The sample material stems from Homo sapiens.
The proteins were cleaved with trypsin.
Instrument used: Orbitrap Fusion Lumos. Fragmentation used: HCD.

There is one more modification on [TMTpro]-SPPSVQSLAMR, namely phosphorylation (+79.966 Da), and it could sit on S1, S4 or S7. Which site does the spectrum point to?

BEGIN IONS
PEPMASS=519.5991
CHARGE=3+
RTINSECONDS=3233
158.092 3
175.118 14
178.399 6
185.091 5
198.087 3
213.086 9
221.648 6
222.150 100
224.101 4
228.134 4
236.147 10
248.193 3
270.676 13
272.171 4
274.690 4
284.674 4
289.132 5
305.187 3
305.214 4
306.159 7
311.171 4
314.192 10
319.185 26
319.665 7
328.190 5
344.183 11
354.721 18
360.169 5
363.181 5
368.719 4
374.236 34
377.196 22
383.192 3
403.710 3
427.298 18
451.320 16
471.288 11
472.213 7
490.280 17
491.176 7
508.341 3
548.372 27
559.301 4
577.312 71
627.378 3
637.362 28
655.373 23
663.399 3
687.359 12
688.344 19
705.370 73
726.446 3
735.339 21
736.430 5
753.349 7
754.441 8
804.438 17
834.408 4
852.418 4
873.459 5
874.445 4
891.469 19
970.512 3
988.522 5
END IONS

Judged by b1 at 472.213, y8 at 891.469 and y9 at 988.522, the fit is to S1 and not to S4. A fit to y5 at 577.312, y6 at 705.370 and y8 at 891.469 is obtained with S1 and not with S7. With the modification at S1, the peptide reads [TMTpro]-S[Phospho]PPSVQSLAMR.

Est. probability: 0.99
Interpreted peaks: 175.118 (y1) | 306.159 (y2) | 377.196 (y3) | 490.280 (y4) | 577.312 (y5) | 705.370 (y6) | 804.438 (y7) | 891.469 (y8) | 988.522 (y9) | 472.213 (b1) | 753.349 (b4) | 852.418 (b5) | 158.092 (y1-NH3) | 289.132 (y2-NH3) | 360.169 (y3-NH3) | 559.301 (y5-H2O) | 687.359 (y6-H2O) | 688.344 (y6-NH3) | 344.183 (y6-H2O^2+) | 873.459 (y8-H2O) | 874.445 (y8-NH3) | 970.512 (y9-H2O) | 471.288 (b2-H3PO4) | 655.373 (b4-H3PO4) | 735.339 (b4-H2O) | 754.441 (b5-H3PO4) | 834.408 (b5-H2O) | 185.091 (int PS) | 228.134 (int VQ) | 305.214 (tag ion)